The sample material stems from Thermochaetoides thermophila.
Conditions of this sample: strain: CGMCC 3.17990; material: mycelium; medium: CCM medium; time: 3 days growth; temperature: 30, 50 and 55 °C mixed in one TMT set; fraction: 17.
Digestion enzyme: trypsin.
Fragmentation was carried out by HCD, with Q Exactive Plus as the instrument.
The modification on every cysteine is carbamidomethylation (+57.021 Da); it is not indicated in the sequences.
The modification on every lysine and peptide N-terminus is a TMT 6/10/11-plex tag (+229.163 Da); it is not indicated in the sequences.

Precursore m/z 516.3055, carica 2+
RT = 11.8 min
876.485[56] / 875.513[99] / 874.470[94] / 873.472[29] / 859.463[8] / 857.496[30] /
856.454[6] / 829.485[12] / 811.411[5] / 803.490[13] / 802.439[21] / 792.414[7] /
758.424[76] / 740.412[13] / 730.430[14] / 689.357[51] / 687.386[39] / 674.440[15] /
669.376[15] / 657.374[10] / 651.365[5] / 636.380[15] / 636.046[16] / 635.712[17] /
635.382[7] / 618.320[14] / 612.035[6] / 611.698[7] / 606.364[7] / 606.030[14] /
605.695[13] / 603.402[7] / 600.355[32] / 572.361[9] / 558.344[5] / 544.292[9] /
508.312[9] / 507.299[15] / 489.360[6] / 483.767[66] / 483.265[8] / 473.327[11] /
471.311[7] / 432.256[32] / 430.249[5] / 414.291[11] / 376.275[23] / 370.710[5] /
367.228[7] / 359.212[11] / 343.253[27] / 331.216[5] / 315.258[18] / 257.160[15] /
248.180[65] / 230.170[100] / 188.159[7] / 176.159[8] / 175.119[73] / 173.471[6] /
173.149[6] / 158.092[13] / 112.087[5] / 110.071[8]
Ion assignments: y1 +R = 175.119, y4 +SAV = 432.256, y6 +GE = 618.320, y7 +A = 689.357, b1 +L = 343.253, b2 +A = 414.291, b3 +G = 471.311, b4 +E = 600.355, b5 +S = 687.386, b6 +A = 758.424, b7 +V = 857.496, y1-NH3 = 158.092, y2-NH3 = 257.160, b5-H2O = 669.376, b6-H2O = 740.412, a1 = 315.258, a4 = 572.361, a6 = 730.430, precursor-H2O(2+) = 507.299, immonium R-NH3 = 112.087, whole tag = 230.170
Proposed sequence: LAGESAVR
Reliability: confident, 99%
Also possible: n/a
Theoretical neutral mass: 1030.5974 Da; Precursor error: -0.9 ppm; Explained intensity: 45%; Taxon: Chaetomium thermophilum; Neutral mass: 1030.596 Da; Residues whose order the peaks leave open: none